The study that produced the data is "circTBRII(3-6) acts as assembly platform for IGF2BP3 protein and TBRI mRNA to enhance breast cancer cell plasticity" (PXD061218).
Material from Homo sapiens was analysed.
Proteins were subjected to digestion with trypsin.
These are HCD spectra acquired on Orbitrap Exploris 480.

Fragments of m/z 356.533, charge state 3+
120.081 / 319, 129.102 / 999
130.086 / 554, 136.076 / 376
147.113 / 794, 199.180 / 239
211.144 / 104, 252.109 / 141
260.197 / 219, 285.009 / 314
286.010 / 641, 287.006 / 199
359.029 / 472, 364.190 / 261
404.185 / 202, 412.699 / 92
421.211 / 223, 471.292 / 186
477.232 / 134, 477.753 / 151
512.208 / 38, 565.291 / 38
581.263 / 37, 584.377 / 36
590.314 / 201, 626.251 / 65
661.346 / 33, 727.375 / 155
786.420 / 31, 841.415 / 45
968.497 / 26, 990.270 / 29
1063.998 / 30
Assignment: LLNHLNSEK
Confidence: 99%
Runners-up: -
Formula: C46H78N14O15
Cleavages seen: 6 of 8
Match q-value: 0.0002
Observed mass: 1066.577 Da
Residues whose order the peaks leave open: N6-E8
Ion assignments: y1-H2O = 129.102, y1-NH3 = 130.086, y1 = 147.113, a2 = 199.180, y6^2+ = 364.190, y7-NH3^2+ = 412.699, y7^2+ = 421.211, y4 = 477.232, y8^2+ = 477.753, y5 = 590.314, y6 = 727.375, y7 = 841.415